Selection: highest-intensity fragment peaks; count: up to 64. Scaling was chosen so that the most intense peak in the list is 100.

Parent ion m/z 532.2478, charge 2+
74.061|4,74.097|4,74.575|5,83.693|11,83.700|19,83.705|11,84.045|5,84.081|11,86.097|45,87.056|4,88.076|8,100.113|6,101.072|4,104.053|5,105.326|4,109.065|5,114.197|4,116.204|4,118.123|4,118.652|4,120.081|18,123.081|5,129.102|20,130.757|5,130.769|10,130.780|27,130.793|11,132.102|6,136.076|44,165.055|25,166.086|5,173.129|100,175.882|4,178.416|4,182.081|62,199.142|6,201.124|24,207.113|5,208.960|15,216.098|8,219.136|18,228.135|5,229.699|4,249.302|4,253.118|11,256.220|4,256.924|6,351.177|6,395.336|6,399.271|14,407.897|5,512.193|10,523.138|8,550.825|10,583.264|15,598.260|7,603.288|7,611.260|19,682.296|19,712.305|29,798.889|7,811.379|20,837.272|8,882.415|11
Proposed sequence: SIMEHNVAY
Certainty: 99%
Modified residues: none | Chemical formula: C46H70N12O15S | Theoretical neutral mass: 1062.4804 Da | Precursor error: +0.6 ppm | Bonds covered: 6 of 8 | Organism: Homo sapiens | Neutral mass: 1062.481 Da
Matched peaks: y1 182.081, y2 253.118, y5 603.288, b2 201.124, b5 598.260, b6 712.305, b7 811.379, b8 882.415, a2 173.129, HNV internal 351.177, MEHN internal 512.193, immonium E-H2O 84.045, immonium L/I 86.097, immonium N 87.056, immonium M 104.053, immonium Y 136.076

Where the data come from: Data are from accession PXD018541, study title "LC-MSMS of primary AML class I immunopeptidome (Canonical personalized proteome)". This one is from Homo sapiens. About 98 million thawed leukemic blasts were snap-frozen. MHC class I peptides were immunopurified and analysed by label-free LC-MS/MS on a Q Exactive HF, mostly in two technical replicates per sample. The workflow contained no protease digestion step. Instrument | Q Exactive HF.